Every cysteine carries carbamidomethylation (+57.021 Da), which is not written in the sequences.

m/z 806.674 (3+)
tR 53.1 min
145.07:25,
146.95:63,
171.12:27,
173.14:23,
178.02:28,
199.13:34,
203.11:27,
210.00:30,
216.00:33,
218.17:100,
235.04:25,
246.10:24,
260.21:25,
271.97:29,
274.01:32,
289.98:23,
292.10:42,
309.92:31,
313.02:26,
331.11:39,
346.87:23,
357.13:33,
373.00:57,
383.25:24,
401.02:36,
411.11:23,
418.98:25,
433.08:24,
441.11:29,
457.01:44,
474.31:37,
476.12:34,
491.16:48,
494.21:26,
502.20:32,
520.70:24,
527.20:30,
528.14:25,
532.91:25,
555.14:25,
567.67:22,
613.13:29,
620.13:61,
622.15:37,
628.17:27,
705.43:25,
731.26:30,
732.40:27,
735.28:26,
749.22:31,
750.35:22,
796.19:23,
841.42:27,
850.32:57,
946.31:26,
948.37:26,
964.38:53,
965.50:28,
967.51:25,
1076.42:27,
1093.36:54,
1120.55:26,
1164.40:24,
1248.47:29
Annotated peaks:
- 146.95: y1
- 218.17: y2
- 331.11: y3
- 491.16: y4
- 246.10: y4^2+
- 620.13: y5
- 749.22: y6
- 850.32: y7
- 964.38: y8
- 1093.36: y9
- 1164.40: y10
- 145.07: b2
- 292.10: b3
- 494.21: b5
- 622.15: b7
- 735.28: b8
- 628.17: b12^2+
- 946.31: y8-H2O
- 1076.42: y9-NH3
- 1248.47: y11-NH3
- 274.01: b3-H2O
- 476.12: b5-H2O
- 965.50: y8 M+1
Possible identities:
  SGFSDGAIECETAENTEECIAK: 99%
Modifications: only the fixed ones
Elemental formula: C97H152N26O42S2
Monoisotopic mass: 2416.9999 Da
Matched intensity: 44%
Bond coverage: 15 of 21
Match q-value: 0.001

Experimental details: The sample was digested using trypsin. Peptide fragmentation: HCD. Fragment m/z values are accurate only to about 0.5.